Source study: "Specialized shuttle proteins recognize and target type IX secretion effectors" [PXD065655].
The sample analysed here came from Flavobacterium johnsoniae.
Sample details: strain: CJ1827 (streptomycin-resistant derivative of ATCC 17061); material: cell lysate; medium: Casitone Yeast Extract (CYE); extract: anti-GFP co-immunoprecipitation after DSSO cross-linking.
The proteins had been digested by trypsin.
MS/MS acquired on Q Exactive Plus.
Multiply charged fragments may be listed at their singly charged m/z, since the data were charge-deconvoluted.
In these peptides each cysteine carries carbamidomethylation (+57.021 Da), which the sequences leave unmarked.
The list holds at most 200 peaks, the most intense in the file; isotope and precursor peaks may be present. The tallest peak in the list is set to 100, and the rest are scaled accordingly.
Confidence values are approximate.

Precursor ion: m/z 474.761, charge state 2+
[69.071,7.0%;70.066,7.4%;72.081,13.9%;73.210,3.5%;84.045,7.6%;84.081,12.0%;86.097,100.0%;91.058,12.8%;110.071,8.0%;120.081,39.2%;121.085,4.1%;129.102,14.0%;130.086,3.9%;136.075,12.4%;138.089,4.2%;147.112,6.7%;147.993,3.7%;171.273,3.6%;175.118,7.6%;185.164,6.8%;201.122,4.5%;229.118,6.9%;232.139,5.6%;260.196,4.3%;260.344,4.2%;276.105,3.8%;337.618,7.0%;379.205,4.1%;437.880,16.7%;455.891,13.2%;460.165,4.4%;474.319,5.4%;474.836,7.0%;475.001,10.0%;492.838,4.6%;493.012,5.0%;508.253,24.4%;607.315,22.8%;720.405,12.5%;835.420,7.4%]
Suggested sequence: LDIVFEGR
Est. probability: 99%
Modifications: none; Molecular formula: C43H69N11O13; Explained intensity: 57%; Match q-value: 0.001; Specificity: one end was not made by the enzyme
Fragment assignments: imm(V) = 72.081; imm(E-H2O) = 84.045; imm(L/I) = 86.097; imm(F) = 120.081; imm(F) M+1 = 121.085; y1 = 175.118; a2 = 201.122; b2 = 229.118; y2 = 232.139; y4 = 508.253; y5 = 607.315; y6 = 720.405; y7 = 835.420